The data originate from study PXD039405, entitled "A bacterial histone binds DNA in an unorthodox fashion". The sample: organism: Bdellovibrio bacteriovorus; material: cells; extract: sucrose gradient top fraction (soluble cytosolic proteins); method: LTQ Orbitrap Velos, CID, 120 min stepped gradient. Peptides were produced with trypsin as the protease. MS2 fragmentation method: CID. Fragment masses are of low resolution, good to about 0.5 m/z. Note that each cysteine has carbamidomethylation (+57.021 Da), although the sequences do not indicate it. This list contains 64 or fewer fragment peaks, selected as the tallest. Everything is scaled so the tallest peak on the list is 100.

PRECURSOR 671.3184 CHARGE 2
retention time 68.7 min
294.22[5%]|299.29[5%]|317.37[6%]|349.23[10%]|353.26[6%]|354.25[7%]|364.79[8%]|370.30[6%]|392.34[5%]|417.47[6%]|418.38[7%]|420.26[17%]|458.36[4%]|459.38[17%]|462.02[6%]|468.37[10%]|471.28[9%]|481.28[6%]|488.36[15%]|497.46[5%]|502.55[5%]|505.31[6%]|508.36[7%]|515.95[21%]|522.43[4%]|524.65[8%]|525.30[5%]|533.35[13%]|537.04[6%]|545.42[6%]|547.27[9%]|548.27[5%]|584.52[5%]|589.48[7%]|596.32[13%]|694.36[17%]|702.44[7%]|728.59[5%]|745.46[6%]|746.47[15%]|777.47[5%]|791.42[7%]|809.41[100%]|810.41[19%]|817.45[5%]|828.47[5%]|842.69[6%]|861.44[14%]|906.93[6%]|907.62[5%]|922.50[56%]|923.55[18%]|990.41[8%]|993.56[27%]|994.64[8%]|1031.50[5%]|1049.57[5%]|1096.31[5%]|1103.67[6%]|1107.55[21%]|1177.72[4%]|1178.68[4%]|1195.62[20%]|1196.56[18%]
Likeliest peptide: AYNALDM[+15.9949]ETAVK (99%)
Modifications: oxidation on M7
Precursor error: -4.4 ppm
Intensity explained: 58%
Backbone bonds with an ion: 9 of 11
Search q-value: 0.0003
Taxon: Bdellovibrio bacteriovorus
Observed mass: 1340.622 Da
Order not fixed by the main ion series: A1-Y2, A10-V11
Peak assignments:
294.22[5%] (?)|299.29[5%] (y3-H2O)|317.37[6%] (y3)|349.23[10%] (b3)|353.26[6%] (?)|354.25[7%] (?)|364.79[8%] (?)|370.30[6%] (?)|392.34[5%] (a4)|417.47[6%] (?)|418.38[7%] (y4)|420.26[17%] (b4)|458.36[4%] (?)|459.38[17%] (?)|462.02[6%] (?)|468.37[10%] (?)|471.28[9%] (?)|481.28[6%] (?)|488.36[15%] (y9-H2O++)|497.46[5%] (?)|502.55[5%] (?)|505.31[6%] (a5)|508.36[7%] (?)|515.95[21%] (?)|522.43[4%] (?)|524.65[8%] (?)|525.30[5%] (?)|533.35[13%] (b5)|537.04[6%] (?)|545.42[6%] (?)|547.27[9%] (y5)|548.27[5%] (?)|584.52[5%] (?)|589.48[7%] (?)|596.32[13%] (?)|694.36[17%] (y6)|702.44[7%] (?)|728.59[5%] (?)|745.46[6%] (?)|746.47[15%] (?)|777.47[5%] (b7-H2O)|791.42[7%] (y7-H2O)|809.41[100%] (y7)|810.41[19%] (y7 iso1)|817.45[5%] (?)|828.47[5%] (?)|842.69[6%] (?)|861.44[14%] (?)|906.93[6%] (?)|907.62[5%] (?)|922.50[56%] (y8)|923.55[18%] (y8 iso1)|990.41[8%] (?)|993.56[27%] (y9)|994.64[8%] (y9 iso1)|1031.50[5%] (?)|1049.57[5%] (?)|1096.31[5%] (?)|1103.67[6%] (?)|1107.55[21%] (y10)|1177.72[4%] (?)|1178.68[4%] (?)|1195.62[20%] (b11)|1196.56[18%] (b11 iso1)